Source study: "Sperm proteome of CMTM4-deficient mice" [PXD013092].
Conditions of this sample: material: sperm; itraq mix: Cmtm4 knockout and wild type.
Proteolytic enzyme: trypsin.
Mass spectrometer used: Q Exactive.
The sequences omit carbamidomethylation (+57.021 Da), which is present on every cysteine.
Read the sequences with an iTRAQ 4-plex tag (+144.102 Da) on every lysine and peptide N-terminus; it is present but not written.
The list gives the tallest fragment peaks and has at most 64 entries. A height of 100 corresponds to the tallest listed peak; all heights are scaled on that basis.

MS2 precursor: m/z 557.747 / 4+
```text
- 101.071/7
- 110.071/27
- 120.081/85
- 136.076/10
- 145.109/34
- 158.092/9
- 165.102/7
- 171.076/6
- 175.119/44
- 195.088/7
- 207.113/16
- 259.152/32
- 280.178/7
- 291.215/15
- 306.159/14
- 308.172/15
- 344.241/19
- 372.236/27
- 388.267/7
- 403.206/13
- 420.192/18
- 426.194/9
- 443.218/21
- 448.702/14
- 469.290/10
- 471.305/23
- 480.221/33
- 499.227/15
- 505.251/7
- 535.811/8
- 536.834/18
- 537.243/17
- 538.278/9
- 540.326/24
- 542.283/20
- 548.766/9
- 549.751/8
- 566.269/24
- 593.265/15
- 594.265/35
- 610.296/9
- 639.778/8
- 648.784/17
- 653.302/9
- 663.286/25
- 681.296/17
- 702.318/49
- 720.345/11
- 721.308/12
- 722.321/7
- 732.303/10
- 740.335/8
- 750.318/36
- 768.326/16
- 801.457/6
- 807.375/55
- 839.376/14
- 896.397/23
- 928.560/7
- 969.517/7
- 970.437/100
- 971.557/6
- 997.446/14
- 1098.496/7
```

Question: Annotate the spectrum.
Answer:
ion	m/z
y1	175.119
y2	306.159
y3	443.218
y4	542.283
y5	702.318
y6	839.376
y6(2+)	420.192
y7	896.397
y7(2+)	448.702
y8	997.446
y8(2+)	499.227
y9	1098.496
y9(2+)	549.751
y10(2+)	593.265
b1	308.172
b3	480.221
b4	537.243
b5	594.265
b6	681.296
b7	768.326
y1-NH3	158.092
y3-NH3	426.194
y11-NH3(2+)	648.784
y12-NH3(2+)	722.321
b6-H2O	663.286
b7-H2O	750.318
a1	280.178
a5	566.269
a6	653.302
a7	740.335
int GH	195.088
Q immonium	101.071
H immonium	110.071
F immonium	120.081
Y immonium	136.076
whole tag	145.109

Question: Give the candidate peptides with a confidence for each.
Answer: {"YGDGGSSFQSTTGHCVHMR": "99%"}

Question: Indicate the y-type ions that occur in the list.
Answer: y1, y2, y3, y4, y5, y6, y7, y8, y9 and y10.